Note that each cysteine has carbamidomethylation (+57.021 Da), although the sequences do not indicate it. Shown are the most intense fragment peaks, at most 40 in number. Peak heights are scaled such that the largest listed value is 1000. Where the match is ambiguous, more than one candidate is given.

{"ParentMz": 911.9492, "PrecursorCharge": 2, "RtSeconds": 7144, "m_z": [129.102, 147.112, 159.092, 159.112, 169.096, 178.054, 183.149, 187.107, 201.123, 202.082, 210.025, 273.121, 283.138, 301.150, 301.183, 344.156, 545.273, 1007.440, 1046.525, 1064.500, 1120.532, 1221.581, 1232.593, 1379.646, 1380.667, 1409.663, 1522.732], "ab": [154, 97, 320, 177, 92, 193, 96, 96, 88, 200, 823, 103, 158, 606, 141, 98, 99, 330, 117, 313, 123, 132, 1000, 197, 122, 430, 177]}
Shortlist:
- NSVISTTLNDLSNW(ox)SR, 35%
- something else, 65%
Neutral mass: 1821.884 Da
Peak identities:
159.092: imm W
202.082: b2
283.138: b3-H2O
301.150: b3
1007.440: y8
1120.532: y9
1221.581: y10
1409.663: y12
1522.732: y13

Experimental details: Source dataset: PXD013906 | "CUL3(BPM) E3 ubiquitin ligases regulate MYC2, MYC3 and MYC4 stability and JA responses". The sample analysed here came from Arabidopsis thaliana. The sample: material: seedlings; genotype: 35S:GFP-BPM6 overexpression; extract: co-immunoprecipitation. Cleavage enzyme: trypsin. Spectra from Q Exactive.